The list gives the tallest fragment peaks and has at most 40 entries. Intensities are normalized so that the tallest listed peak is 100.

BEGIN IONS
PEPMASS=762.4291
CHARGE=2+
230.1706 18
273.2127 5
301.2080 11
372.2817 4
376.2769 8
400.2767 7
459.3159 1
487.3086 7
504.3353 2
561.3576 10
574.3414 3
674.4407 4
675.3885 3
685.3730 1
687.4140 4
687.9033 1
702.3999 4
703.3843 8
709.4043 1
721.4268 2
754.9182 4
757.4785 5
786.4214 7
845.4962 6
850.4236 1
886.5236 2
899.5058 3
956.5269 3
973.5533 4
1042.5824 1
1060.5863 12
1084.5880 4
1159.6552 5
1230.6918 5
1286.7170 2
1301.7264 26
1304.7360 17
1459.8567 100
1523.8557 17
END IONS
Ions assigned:
- 376.28: y1
- 504.34: y2
- 561.36: y3
- 674.44: y4
- 301.21: b1
- 400.28: b2
- 487.31: b3
- 574.34: b4
- 703.38: b5
- 850.42: b6
- 757.48: y5-CH4SO
- 886.52: y6-CH4SO
- 973.55: y7-CH4SO
- 1060.59: y8-CH4SO
- 1159.66: y9-CH4SO
- 685.37: b5-H2O
- 786.42: b6-CH4SO
- 899.51: b7-CH4SO
- 956.53: b8-CH4SO
- 1084.59: b9-CH4SO
- 273.21: a1
- 372.28: a2
- 459.32: a3
- 675.39: a5
- 1523.86: precursor
- 230.17: tag ion
Best hit: [+229.1629]-AVSSQ[+0.9840]M[+15.9949]IGQK[+229.1629] (secure, 99%)
Modified residues: a TMT 6/10/11-plex tag on the N-terminus, deamidation on Q5, oxidation on M6 and a TMT 6/10/11-plex tag on K10
Formula: C59[13C]8H116N14[15N]2O21S
Monoisotopic mass: 1522.8431 Da
Mass error: +0.4 ppm
Matched intensity: 48%
Backbone bonds with an ion: 9 of 9
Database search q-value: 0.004

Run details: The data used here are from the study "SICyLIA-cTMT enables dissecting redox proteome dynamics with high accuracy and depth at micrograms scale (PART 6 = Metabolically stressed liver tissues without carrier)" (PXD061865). Species of origin: Mus musculus. The sample: strain: C57BL/6J background; material: liver; tmt channels: wild type and ob/ob mouse livers. The proteins had been digested by trypsin. The peptides were measured on Orbitrap Fusion Lumos. Peaks come from MaxQuant's processed lists, in which most multiply charged fragments are given as 1+.